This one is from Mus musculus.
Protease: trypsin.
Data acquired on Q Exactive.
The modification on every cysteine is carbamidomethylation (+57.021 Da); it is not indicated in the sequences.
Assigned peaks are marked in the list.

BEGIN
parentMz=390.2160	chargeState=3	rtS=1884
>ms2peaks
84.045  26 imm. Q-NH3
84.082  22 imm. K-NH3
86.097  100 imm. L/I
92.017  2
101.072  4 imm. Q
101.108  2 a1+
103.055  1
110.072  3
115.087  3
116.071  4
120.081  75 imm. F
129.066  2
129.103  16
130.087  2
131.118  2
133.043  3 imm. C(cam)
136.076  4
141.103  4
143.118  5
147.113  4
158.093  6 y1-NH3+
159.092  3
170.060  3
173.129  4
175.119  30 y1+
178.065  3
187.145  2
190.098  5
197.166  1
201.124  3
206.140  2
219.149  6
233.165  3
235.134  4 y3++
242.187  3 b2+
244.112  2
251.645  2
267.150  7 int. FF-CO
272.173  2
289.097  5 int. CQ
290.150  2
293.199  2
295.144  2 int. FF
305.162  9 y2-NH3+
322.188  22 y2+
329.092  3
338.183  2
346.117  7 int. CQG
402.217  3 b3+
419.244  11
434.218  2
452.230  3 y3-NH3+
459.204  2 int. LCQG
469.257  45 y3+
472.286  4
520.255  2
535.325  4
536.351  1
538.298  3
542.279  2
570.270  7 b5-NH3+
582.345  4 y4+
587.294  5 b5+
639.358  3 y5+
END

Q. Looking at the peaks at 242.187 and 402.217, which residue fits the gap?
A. They sit 160.030 apart, and that matches cysteine (C) with carbamidomethylation (residue mass 160.031).

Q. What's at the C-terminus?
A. Arginine (R)

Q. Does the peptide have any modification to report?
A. Negative.

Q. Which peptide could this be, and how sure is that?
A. KLCQGLFFR
How sure: 99%